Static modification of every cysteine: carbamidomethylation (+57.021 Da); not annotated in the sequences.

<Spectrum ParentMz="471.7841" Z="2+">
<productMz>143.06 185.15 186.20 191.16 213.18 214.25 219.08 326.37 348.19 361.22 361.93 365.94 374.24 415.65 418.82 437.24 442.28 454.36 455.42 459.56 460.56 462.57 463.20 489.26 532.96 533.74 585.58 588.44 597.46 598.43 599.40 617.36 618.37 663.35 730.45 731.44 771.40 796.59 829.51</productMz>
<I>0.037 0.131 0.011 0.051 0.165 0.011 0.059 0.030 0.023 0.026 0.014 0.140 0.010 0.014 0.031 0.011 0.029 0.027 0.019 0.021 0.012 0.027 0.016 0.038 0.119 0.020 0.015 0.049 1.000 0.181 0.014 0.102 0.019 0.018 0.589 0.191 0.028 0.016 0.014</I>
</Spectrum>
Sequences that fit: {"LVLQDNIK": "firm, 99%"}
Modified residues: none | Share of listed intensity explained: 43% | Backbone bonds with an ion: 4 of 7 | Stretches of unproven order: L1-V2, N6-K8
Annotation: 185.15 (a2+), 213.18 (b2+), 326.37 (b3+), 365.94 (y6++), 374.24 (y3+), 454.36 (b4+), 489.26 (y4+), 617.36 (y5+), 618.37 (y5+ isotope), 730.45 (y6+), 731.44 (y6+ isotope)

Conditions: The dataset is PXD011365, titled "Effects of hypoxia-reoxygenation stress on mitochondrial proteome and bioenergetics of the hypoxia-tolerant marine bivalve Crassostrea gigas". Sample: Magallana gigas. Sample details: material: gill mitochondria; extract: phosphoprotein-enriched mitochondrial proteins. Proteins were digested with trypsin. MS2 resolution: low (0.5 m/z tolerance).